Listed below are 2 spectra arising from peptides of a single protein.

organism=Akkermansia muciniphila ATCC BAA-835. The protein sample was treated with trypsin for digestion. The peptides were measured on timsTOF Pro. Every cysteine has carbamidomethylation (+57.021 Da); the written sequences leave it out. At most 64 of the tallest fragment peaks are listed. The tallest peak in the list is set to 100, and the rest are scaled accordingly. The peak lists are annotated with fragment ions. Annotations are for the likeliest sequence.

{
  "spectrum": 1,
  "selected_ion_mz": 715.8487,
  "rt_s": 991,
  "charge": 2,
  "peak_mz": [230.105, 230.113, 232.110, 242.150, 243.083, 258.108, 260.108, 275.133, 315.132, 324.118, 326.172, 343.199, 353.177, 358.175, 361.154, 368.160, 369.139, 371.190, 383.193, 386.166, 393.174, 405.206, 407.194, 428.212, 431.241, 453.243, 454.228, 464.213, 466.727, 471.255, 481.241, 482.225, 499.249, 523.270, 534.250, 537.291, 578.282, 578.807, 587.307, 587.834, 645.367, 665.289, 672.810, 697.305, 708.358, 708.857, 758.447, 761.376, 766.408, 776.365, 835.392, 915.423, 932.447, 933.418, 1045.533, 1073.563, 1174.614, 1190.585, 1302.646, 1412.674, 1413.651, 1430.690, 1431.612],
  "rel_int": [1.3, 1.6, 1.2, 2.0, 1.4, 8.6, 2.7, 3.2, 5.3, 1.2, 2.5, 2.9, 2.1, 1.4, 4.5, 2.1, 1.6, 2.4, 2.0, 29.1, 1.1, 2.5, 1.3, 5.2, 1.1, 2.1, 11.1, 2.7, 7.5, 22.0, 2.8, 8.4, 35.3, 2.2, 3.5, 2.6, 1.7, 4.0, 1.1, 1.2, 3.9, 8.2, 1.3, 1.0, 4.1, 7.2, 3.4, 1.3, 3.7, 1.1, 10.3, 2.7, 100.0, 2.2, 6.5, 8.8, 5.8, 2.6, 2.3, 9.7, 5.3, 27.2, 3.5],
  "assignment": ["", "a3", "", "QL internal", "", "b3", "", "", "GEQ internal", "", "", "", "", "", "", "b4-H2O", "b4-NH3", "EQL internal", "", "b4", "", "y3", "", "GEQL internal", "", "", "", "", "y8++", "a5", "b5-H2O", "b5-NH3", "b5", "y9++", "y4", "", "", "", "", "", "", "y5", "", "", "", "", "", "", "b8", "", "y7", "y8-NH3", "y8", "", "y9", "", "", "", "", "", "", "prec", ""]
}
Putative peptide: AGEQLPGLMEETR
Estimated confidence: near certain, 99%
Competing matches: n/a

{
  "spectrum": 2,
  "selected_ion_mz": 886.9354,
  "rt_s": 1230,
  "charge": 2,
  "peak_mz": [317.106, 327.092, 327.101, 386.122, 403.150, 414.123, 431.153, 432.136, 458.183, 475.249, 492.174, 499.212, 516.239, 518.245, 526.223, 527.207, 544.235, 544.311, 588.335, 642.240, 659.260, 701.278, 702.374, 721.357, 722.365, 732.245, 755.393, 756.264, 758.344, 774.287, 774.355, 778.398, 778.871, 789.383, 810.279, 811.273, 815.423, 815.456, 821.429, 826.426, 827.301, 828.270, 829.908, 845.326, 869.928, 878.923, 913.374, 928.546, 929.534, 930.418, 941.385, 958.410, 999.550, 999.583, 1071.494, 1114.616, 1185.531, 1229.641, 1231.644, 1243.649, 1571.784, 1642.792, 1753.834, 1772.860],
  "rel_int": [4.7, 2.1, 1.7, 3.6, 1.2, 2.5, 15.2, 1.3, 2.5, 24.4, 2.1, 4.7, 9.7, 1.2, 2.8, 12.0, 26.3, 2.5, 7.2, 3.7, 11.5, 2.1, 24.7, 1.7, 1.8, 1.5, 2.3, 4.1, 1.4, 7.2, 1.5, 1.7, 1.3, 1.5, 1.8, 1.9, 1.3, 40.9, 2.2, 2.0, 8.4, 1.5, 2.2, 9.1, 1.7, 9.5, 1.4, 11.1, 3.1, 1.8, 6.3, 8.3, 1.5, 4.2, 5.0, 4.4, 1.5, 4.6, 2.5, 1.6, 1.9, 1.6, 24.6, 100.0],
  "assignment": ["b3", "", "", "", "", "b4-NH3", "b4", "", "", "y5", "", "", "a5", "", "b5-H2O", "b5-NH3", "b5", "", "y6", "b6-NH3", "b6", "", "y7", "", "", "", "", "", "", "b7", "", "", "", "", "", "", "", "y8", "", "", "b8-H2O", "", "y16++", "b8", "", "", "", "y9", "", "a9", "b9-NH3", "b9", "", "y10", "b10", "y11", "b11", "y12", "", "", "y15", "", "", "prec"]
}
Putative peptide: NSDNIDDAILNIGEAAK
Estimated confidence: near certain, 99%
Competing matches: n/a

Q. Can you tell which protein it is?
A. Mammalian cell entry related domain protein (Amuc_0161, B2ULW1).

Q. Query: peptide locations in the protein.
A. NSDNIDDAILNIGEAAK (163-179), AGEQLPGLMEETR (211-223).

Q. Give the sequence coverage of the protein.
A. Coverage 9% (30/334 residues).